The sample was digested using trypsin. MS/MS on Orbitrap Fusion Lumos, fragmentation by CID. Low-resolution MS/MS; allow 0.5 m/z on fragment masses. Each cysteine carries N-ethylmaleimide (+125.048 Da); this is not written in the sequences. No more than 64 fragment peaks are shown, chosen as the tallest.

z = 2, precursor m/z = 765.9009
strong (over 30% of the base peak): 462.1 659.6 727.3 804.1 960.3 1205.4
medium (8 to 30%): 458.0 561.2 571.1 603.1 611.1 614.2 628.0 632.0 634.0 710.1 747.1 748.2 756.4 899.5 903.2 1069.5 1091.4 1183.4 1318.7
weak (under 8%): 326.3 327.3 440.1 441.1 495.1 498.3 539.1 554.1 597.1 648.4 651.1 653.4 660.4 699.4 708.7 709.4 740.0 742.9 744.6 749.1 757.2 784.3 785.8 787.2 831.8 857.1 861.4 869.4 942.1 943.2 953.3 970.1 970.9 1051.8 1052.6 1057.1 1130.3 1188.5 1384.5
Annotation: 440.1 [b4], 462.1 [y4], 554.1 [b5-NH3], 561.2 [y5], 571.1 [b5], 603.1 [y12 2+], 611.1 [b6-NH3], 614.2 [y6-H2O], 628.0 [b6], 632.0 [y6], 659.6 [y13 2+], 710.1 [b7-NH3], 727.3 [b7], 747.1 [y7], 748.2 [y7 M+1], 784.3 [b8], 787.2 [y8-NH3], 804.1 [y8], 899.5 [b9], 903.2 [y9], 943.2 [y10-NH3], 953.3 [b10-NH3], 960.3 [y10], 1069.5 [b11], 1091.4 [y11], 1183.4 [b12], 1188.5 [y12-NH3], 1205.4 [y12], 1318.7 [y13], 1384.5 [b14]
What it could be:
  IVINMGVGDAVNNSK	very high, 99%
Modified residues: none
Chemical formula: C64H111N19O22S
Intensity explained: 80%
Cleavages seen: 12 of 14
Measured neutral mass: 1529.787 Da
Residues the ladder does not order: I1-V2, N13-S14